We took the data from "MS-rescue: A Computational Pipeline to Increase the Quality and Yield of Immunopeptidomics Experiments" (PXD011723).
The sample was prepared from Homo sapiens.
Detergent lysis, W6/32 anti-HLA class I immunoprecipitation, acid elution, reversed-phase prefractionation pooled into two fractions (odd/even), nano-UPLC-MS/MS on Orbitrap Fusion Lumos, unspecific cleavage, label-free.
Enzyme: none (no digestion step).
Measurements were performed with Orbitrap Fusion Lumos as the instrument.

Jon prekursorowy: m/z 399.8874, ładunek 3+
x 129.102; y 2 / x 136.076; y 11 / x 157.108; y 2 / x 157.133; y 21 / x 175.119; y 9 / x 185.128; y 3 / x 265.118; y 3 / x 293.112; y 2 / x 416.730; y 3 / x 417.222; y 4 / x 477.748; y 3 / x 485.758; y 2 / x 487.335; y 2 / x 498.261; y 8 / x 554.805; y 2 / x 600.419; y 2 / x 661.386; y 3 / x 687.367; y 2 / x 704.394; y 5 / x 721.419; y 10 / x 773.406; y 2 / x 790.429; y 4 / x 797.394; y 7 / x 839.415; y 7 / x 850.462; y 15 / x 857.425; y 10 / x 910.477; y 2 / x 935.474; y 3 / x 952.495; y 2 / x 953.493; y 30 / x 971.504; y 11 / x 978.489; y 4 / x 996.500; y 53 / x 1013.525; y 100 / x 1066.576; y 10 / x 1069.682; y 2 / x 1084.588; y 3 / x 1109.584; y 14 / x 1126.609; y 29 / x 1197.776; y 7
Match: ALYEYARRR
Chance of being right: 99%
Theoretical neutral mass: 1196.6414 Da
Share of listed intensity explained: 71%
Protein match: Lipid droplet-regulating VLDL assembly factor AUP1 (AUP1, Q9Y679)
Stretches of unproven order: Y5-R8
What each peak is: y7 (1013.53) | y7-NH3 (996.50) | y8 (1126.61) | a2 (157.13) | y6 (850.46) | y8-NH3 (1109.58) | immonium Y (136.08) | y5 (721.42) | y1 (175.12) | y7-H2O++ (498.26) | y5-NH3 (704.39) | y6-NH3++ (417.22) | int. YE-CO (265.12) | b2 (185.13) | y6-H2O++ (416.73) | int. YE (293.11) | y8-H2O++ (554.81) | y1-H2O (157.11)